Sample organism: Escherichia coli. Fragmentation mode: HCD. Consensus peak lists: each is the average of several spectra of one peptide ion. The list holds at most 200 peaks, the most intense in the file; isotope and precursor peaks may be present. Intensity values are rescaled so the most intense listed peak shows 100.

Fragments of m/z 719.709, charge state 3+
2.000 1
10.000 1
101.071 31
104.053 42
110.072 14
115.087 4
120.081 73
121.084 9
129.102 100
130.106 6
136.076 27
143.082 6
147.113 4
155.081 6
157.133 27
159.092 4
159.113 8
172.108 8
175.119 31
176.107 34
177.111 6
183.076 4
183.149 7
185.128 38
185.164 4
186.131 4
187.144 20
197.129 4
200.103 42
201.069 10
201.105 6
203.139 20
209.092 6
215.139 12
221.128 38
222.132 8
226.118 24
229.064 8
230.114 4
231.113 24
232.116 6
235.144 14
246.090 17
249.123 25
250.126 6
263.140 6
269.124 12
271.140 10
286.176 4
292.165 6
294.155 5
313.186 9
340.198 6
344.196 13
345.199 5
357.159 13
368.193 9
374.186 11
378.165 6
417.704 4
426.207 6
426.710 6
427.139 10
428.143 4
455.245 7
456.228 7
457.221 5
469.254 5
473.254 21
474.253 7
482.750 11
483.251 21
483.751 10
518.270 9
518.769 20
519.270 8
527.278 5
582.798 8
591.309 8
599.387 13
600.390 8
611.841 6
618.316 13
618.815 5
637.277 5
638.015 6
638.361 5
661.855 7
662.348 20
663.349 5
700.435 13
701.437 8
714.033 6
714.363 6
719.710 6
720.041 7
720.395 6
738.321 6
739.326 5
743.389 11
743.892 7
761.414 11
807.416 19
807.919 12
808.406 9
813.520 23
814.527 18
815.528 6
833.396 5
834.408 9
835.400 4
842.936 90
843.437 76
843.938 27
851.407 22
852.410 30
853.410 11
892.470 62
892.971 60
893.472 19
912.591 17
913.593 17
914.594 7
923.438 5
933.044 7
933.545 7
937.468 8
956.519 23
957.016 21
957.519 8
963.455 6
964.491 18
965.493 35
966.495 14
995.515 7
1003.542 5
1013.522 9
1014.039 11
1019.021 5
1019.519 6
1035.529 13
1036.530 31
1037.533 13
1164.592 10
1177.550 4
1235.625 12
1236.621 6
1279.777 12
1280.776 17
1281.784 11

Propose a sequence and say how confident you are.
MNKVAQYYRELVASLSER, probability 99%

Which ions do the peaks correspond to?
842.936: y14^2, 843.437: y14^2 13C, 892.470: y15^2, 892.971: y15^2 13C, 104.053: imm. M, 175.119: y1, 101.071: imm. Q, 136.076: imm. Y, 843.938: y14^2 13C2, 956.519: y16^2, 957.016: y16^2 13C, 473.254: b4, 662.348: y6, 807.416: y13^2, 893.472: y15^2 13C2, 246.090: b2, 357.159: b3-NH3, 807.919: y13^2 13C, 374.186: b3, 761.414: y7, 743.389: y12^2, 229.064: b2-NH3, 591.309: y5, 957.519: y16^2 13C2, 456.228: b4-NH3, 743.892: y12^2 13C, 720.041: precursor^3 13C, 455.245: b4-H2O, 474.253: b4 13C, 661.855: y11^2, 638.015: y16^3, 714.033: precursor-NH3^3, 714.363: precursor-NH3^3 13C, 719.710: precursor^3, 1003.542: y9, 663.349: y6 13C